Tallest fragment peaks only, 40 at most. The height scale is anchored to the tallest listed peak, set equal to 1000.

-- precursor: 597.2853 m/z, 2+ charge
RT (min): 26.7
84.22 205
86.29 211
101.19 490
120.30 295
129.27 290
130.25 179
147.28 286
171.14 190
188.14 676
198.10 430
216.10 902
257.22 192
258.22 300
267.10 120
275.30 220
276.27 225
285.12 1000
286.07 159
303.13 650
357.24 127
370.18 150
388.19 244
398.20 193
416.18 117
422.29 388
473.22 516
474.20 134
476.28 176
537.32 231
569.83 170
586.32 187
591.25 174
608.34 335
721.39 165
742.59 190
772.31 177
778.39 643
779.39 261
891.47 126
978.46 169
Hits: {"KSSLGNDETDK": 0.98}
Formula: C47H80N14O22
Calculated monoisotopic mass: 1192.5572 Da
Precursor error: -0.9 ppm
Bond coverage: 4 of 10
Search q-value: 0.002
Protein: Protein cordon-bleu (COBL, O75128)
Location: 233-243
Annotation: a1 = 101.19 | a2 = 188.14 | b2-H2O = 198.10 | b2 = 216.10 | b3-H2O = 285.12 | b3 = 303.13 | a4 = 388.19 | b4-H2O = 398.20 | b4 = 416.18 | b5 = 473.22 | y6 = 721.39 | y7 = 778.39 | y7 isotope = 779.39 | y8 = 891.47 | y9 = 978.46

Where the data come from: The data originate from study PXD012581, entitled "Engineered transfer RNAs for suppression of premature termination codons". Species in the dataset: Escherichia coli and Homo sapiens. Conditions of this sample: strain: HEK293; material: affinity-purified histidinol dehydrogenase protein (gel band). Proteolysis was carried out with trypsin. Instrument | Orbitrap Fusion Lumos. Fragments were measured at unit resolution, so match them within 0.5 m/z.